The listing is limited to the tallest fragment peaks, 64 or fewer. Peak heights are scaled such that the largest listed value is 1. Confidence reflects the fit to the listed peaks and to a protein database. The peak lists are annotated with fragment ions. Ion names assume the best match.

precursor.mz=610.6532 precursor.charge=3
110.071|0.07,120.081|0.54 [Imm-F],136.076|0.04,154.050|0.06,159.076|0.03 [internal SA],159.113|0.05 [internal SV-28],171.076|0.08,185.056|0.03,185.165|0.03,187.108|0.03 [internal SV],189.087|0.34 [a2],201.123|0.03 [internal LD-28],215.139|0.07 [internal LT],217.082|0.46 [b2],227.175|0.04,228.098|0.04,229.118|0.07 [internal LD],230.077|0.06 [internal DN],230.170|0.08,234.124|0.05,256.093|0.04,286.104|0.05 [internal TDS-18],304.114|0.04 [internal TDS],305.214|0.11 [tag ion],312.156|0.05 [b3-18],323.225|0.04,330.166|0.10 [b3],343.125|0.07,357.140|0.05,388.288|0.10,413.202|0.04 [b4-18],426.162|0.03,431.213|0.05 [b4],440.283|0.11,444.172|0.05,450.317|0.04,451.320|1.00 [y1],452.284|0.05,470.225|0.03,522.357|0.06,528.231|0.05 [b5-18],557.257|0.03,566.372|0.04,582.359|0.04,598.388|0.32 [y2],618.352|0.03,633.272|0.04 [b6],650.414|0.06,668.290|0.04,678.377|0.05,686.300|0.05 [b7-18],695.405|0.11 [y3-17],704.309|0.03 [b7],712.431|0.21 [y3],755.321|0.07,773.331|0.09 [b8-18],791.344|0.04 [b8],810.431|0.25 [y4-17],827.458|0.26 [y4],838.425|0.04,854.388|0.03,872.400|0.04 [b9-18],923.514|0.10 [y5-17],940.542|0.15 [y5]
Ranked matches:
1. SELTDSASVLDNFK[TMTpro] (very strong)
PTMs: a TMTpro tag on K14; Monoisotopic mass: 1828.9379 Da; Precursor mass error: -0.1 ppm; Matched intensity: 75%; Order not fixed by the main ion series: S1-E2, D5-S6

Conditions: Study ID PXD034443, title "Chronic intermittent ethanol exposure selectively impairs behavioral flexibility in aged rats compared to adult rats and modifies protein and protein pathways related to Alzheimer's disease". In terms of species, the sample is from Rattus norvegicus. The sample: material: hippocampus; time: young adult (8 weeks old at start); tmt mix: ethanol gavage and water gavage rats; fraction: 16. Peptides were generated by digestion with trypsin. Analysis was carried out on Q Exactive HF.